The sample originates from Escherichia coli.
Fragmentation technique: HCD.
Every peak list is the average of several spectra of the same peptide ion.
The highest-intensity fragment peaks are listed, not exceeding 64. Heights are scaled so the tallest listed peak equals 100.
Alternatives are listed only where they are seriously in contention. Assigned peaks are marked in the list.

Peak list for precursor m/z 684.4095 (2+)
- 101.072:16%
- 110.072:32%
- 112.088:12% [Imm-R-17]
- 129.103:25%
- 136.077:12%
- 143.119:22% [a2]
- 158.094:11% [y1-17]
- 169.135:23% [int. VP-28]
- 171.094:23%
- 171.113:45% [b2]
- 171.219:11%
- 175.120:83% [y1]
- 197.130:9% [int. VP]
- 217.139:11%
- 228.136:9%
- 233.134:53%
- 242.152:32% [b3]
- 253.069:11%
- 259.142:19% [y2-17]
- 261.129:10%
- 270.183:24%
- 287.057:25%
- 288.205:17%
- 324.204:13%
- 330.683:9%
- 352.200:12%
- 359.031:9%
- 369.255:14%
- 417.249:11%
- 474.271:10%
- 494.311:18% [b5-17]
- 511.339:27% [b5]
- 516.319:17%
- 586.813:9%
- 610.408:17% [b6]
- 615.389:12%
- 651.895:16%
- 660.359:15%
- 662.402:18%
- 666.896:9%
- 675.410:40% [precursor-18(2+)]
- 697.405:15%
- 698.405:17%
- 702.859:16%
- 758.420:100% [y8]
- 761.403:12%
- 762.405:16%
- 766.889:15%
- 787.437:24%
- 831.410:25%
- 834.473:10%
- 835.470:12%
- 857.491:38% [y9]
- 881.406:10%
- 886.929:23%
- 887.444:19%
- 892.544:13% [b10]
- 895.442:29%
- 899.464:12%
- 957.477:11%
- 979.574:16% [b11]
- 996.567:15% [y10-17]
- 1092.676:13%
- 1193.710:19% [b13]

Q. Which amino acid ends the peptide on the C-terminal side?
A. R = arginine.

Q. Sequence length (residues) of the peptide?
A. 14 amino acid residues.

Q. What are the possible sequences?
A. VAALRVPGGASLTR (99%)

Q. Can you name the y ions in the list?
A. y1, y8 and y9.